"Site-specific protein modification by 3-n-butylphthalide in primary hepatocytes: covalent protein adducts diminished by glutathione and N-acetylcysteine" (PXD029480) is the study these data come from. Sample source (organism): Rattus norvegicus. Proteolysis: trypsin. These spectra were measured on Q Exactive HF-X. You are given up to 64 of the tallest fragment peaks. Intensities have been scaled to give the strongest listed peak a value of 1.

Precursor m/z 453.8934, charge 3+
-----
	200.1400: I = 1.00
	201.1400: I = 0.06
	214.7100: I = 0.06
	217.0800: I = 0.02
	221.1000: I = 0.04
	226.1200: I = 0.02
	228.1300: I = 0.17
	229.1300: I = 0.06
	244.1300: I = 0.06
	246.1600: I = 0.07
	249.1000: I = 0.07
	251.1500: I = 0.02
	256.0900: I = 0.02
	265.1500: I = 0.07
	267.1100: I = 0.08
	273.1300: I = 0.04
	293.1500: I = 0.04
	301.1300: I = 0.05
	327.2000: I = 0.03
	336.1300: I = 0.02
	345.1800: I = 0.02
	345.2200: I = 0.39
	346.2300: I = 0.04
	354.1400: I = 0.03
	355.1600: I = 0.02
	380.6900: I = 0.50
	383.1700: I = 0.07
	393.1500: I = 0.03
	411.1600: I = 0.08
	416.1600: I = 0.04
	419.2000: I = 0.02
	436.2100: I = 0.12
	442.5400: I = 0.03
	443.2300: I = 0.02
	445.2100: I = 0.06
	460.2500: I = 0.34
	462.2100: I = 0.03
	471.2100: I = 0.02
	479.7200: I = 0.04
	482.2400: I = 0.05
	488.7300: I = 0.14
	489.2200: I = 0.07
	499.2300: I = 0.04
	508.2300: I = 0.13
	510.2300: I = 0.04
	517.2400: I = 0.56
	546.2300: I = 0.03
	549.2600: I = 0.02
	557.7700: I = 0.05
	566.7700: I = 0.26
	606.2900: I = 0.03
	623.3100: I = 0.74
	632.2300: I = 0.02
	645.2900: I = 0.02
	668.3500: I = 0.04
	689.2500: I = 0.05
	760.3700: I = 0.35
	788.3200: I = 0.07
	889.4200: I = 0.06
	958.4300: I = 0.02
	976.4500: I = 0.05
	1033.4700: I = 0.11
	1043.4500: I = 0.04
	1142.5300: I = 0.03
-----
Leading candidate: NIVGSEHYDVAR [99%]
Modifications: none
Molecular formula: C58H90N18O20
Precursor mass error: +0.4 ppm
Explained intensity: 83%
Backbone bonds with an ion: 9 of 11
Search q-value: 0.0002
Neutral mass: 1358.658 Da
Peptide ends: one end was not made by the enzyme
Order not fixed by the main ion series: N1-I2, A11-R12
Ions assigned: y2 (246.1600), y3 (345.2200), y4 (460.2500), y5 (623.3100), y6 (760.3700), y6^2+ (380.6900), y7 (889.4200), y7^2+ (445.2100), y8 (976.4500), y8^2+ (488.7300), y9 (1033.4700), y9^2+ (517.2400), y10^2+ (566.7700), b2 (228.1300), b3 (327.2000), b9^2+ (508.2300), b10^2+ (557.7700), y2-NH3 (229.1300), y4-NH3 (443.2300), y5-NH3 (606.2900), y7-H2O^2+ (436.2100), y8-H2O (958.4300), y8-H2O^2+ (479.7200), b9-H2O^2+ (499.2300), a2 (200.1400), internal-SE (217.0800), internal-VGS-H2O (226.1200), internal-VGS (244.1300), internal-EH-H2O (249.1000), internal-EH (267.1100), internal-HY (301.1300), internal-SEH-H2O (336.1300), internal-SEH (354.1400), internal-GSEH (411.1600)